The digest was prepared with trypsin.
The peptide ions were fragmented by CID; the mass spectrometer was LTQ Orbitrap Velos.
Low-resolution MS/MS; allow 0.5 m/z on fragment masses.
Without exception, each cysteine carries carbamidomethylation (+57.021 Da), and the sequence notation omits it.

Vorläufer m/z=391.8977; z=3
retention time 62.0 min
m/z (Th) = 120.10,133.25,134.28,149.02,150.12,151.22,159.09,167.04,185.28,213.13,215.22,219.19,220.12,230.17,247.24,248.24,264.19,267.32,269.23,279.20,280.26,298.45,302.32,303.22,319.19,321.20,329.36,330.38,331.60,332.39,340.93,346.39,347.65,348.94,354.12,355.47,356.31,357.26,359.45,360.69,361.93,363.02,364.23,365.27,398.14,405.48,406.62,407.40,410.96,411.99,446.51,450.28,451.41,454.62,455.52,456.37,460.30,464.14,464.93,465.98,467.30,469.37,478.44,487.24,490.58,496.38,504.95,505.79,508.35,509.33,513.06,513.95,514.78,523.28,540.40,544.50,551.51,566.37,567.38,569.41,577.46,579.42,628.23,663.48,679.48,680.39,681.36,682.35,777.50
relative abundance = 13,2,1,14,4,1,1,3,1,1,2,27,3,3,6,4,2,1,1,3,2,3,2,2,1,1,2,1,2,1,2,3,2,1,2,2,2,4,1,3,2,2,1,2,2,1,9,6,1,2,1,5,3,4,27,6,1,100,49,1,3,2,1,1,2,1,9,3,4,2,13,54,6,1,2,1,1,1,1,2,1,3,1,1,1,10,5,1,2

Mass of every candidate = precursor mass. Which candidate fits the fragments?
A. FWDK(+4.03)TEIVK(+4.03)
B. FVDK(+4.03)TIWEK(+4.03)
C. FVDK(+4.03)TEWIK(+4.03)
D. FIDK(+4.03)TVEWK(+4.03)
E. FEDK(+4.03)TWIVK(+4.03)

The answer is C.

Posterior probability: 0.99
Fragment annotation: 450.28 (y3), 579.42 (y4), 680.39 (y5), 406.62 (y6++), 464.14 (y7++), 513.95 (y8++), 298.45 (b5++), 504.95 (y8-H2O++), 219.19 (a2), 455.52 (y7-H2O++ or b7++), 120.10 (imm F), 681.36 (y5 isotope)